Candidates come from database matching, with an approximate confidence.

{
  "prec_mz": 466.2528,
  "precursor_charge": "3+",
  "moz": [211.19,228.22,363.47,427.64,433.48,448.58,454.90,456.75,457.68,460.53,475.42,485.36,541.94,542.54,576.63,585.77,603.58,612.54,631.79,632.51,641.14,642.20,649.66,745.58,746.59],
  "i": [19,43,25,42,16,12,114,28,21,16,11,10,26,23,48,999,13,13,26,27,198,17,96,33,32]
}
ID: VQSLDELHSLQK (near certain)
Modifications: none; Calculated monoisotopic mass: 1395.7358 Da; Precursor mass error: +0.6 ppm; Explained intensity: 65%; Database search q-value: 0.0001
Peak labels:
228.22	b_2
363.47	y_6^2+
541.94	y_9^2+
576.63	y_10-18^2+
585.77	y_10^2+
649.66	y_11^2+

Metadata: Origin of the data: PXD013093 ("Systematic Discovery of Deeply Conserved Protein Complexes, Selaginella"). The biological material was derived from Selaginella moellendorffii. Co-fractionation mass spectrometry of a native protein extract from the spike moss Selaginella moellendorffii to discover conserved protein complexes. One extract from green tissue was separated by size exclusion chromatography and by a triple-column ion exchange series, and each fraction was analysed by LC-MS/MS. Experimental condition: run type: fraction series; material: green tissue; extract: native protein extract, size exclusion chromatography; fraction: SEC fraction 20. The protease here was trypsin. Note that the instrument was Orbitrap Fusion Lumos. Expect fragment mass errors of up to 0.5 m/z.